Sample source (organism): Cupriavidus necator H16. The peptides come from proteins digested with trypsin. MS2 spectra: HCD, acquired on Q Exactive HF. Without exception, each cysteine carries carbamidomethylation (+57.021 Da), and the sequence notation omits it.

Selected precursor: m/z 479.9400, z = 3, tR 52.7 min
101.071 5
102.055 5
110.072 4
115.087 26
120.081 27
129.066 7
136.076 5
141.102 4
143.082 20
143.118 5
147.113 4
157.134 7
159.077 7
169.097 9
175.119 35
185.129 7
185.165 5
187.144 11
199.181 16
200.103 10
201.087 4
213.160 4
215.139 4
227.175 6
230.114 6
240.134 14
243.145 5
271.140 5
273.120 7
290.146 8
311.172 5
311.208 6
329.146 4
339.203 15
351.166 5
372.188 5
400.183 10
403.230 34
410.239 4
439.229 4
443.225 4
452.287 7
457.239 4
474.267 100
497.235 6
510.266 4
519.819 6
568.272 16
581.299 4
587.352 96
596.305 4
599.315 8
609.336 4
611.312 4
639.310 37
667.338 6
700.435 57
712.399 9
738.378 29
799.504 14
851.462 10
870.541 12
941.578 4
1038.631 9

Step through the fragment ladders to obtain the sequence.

From precursor m/z 479.9400 and charge 3+, the neutral mass comes to 1436.798 Da.

The y ions, taken from the C-terminus, build up from water plus a proton (19.018):
y1 175.119: +156.101 = R
y2 290.146: +115.027 = D
y3 403.230: +113.084 = L/I
y4 474.267: +71.037 = A
y5 587.352: +113.085 = L/I
y6 700.435: +113.083 = L/I
y7 799.504: +99.069 = V
y8 870.541: +71.037 = A
y9 941.578: +71.037 = A
y10 1038.631: +97.053 = P
Step from the last y ion to MH+: 399.17 = a gap, not read here

b series, read from the N-terminus, starting from a proton (1.007):
b2 143.082: +142.075 = a gap consistent with A + A
b3 200.103: +57.021 = G
b4 271.140: +71.037 = A
b5 400.183: +129.043 = E
b6 497.235: +97.052 = P
b7 568.272: +71.037 = A
b8 639.310: +71.038 = A
b9 738.378: +99.068 = V
b10 851.462: +113.084 = L/I

Combined: [142.075]GAEPAAVLLALDR. These steps give only the mass of each gap. Any L could be I.

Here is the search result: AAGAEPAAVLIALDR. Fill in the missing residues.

142.075 = AA (calculated 142.074)
The peptide's calculated mass is 1436.799 Da.

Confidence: almost certain
Matched peaks: {"175.119": "y1", "290.146": "y2", "403.230": "y3", "474.267": "y4", "587.352": "y5", "700.435": "y6", "799.504": "y7", "870.541": "y8", "941.578": "y9", "1038.631": "y10", "519.819": "y10++", "143.082": "b2", "200.103": "b3", "271.140": "b4", "400.183": "b5", "497.235": "b6", "568.272": "b7", "639.310": "b8", "738.378": "b9", "851.462": "b10", "273.120": "y2-NH3", "457.239": "y4-NH3", "115.087": "a2", "243.145": "a4", "372.188": "a5", "611.312": "a8", "101.071": "int(AG-CO)", "129.066": "int(AG)", "141.102": "int(PA-CO)", "157.134": "int(IA-CO)", "169.097": "int(PA)", "185.129": "int(IA)", "185.165": "int(VL-CO)", "199.181": "int(LI-CO)", "201.087": "int(AE)", "213.160": "int(VL)", "227.175": "int(LI)", "240.134": "int(PAA)", "329.146": "int(AGAE)", "339.203": "int(PAAV)", "452.287": "int(PAAVL)", "102.055": "immonium E"}